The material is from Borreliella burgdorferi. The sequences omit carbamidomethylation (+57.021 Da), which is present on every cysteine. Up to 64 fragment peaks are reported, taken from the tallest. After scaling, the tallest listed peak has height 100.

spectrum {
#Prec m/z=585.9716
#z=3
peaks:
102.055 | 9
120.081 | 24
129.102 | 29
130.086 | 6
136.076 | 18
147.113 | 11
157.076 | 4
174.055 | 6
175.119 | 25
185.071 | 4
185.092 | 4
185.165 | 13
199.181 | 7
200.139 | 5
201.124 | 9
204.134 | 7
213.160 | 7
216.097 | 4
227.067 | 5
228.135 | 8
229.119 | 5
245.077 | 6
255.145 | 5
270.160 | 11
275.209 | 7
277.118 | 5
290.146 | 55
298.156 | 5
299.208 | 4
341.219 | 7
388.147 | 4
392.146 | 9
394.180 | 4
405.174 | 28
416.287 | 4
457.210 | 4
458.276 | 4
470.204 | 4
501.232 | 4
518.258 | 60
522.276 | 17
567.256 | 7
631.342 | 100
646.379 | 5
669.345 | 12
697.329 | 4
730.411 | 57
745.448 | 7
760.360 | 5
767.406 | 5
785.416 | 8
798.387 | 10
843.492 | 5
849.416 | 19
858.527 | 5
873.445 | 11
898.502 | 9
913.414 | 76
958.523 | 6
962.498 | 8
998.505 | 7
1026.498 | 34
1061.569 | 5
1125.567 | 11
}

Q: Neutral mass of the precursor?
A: Mass (neutral) 1754.893 Da, computed as (m/z − 1.00728) × 3.

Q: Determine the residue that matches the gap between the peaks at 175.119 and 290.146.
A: The interval measures 115.027 and matches aspartate (D), residue mass 115.027.

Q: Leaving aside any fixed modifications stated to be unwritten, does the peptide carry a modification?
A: Modified: yes (oxidation on M2).

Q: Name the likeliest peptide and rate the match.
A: KM[Oxidation]FVFEDIVLLDDR
Probability correct: 99%

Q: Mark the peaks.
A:
175.119,y1
290.146,y2
405.174,y3
518.258,y4
631.342,y5
730.411,y6
843.492,y7
958.523,y8
522.276,b4
669.345,b5
798.387,b6
913.414,b7
457.210,b7(2+)
1026.498,b8
1125.567,b9
388.147,y3-NH3
501.232,y4-NH3
458.276,b4-CH4SO
849.416,b7-CH4SO
962.498,b8-CH4SO
1061.569,b9-CH4SO
998.505,a8
185.165,internal IV-CO
201.124,internal DI-CO
213.160,internal IV
227.067,internal ED-H2O
229.119,internal DI
245.077,internal ED
277.118,internal FE
392.146,internal FED
394.180,internal M[Oxidation]FV
102.055,immonium E
120.081,immonium F

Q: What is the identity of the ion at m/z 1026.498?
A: The ion at m/z 1026.498 is b8, corresponding to the first 8 residues (KMFVFEDI), charge 1+.

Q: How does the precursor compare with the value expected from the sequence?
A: The calculated m/z equals 585.9710; accordingly, the error equals +0.9 ppm.